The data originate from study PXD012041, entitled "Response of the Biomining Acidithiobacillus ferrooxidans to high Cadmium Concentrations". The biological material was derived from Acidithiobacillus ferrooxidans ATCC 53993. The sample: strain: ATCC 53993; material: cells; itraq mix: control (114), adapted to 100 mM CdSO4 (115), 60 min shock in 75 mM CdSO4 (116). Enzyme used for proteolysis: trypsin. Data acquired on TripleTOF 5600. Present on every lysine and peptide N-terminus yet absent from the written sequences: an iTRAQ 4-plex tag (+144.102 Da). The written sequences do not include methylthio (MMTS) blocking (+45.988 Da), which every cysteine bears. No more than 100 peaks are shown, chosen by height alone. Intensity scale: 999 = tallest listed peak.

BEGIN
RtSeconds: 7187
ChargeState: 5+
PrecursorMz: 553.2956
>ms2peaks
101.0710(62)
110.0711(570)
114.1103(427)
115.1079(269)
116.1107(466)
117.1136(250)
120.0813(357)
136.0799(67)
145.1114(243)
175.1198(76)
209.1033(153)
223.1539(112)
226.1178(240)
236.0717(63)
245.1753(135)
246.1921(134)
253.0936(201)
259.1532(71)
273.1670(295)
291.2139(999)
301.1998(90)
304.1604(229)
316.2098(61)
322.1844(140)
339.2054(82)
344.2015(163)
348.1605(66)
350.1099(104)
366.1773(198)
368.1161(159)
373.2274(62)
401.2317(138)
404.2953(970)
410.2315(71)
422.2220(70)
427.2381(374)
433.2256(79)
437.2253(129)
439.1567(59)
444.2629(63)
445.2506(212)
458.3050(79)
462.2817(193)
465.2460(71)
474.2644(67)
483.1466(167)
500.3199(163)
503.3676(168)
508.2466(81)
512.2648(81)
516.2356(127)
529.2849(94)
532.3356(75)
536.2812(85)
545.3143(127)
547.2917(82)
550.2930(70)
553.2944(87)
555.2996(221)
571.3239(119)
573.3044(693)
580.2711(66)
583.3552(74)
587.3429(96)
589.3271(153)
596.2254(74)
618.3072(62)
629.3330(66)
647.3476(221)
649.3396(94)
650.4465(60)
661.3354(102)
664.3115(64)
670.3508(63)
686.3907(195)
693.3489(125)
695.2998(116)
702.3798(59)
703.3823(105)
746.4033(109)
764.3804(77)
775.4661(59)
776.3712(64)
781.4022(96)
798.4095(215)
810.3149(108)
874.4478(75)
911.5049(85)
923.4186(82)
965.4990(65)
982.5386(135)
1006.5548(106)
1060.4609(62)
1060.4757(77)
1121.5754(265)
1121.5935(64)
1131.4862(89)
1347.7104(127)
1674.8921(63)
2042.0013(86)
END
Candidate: QATQPQIAHIDVLDHDDAFVLK - very strong
Backbone bonds with an ion: 14 of 21 | Protein match: Hsp20/alpha crystallin family protein (DN052_07935, A0A2W1KFQ7) | Protein positions: 38-59 | Measured neutral mass: 2761.442 Da | Order not fixed by the main ion series: H9-D11, V12-D14, H15-D17, A18-F19
Annotated peaks:
| m/z | ion |
|---|---|
| 101.0710 | imm. Q |
| 110.0711 | imm. H |
| 114.1103 | reporter |
| 115.1079 | reporter |
| 116.1107 | reporter |
| 117.1136 | reporter |
| 120.0813 | imm. F |
| 209.1033 | int AH |
| 226.1178 | int QP |
| 245.1753 | a1 |
| 253.0936 | int DH |
| 273.1670 | b1 |
| 291.2139 | y1 |
| 316.2098 | a2 |
| 322.1844 | int IAH |
| 344.2015 | b2 |
| 366.1773 | int HID |
| 368.1161 | int DHD |
| 404.2953 | y2 |
| 410.2315 | y6-NH3 2+ |
| 427.2381 | b3-H2O |
| 439.1567 | int HDDA |
| 445.2506 | b3 |
| 465.2460 | int HIDV |
| 483.1466 | int DHDD |
| 503.3676 | y3 |
| 536.2812 | y8-NH3 2+ |
| 545.3143 | a4 |
| 553.2944 | precursor 5+ |
| 555.2996 | b4-H2O |
| 573.3044 | b4 |
| 670.3508 | b5 |
| 781.4022 | b6-NH3 |
| 798.4095 | b6 |
| 911.5049 | b7 |
| 965.4990 | b8-NH3 |
| 982.5386 | b8 |
| 1347.7104 | b11 |
| 1674.8921 | b14 |
| 2042.0013 | b17 |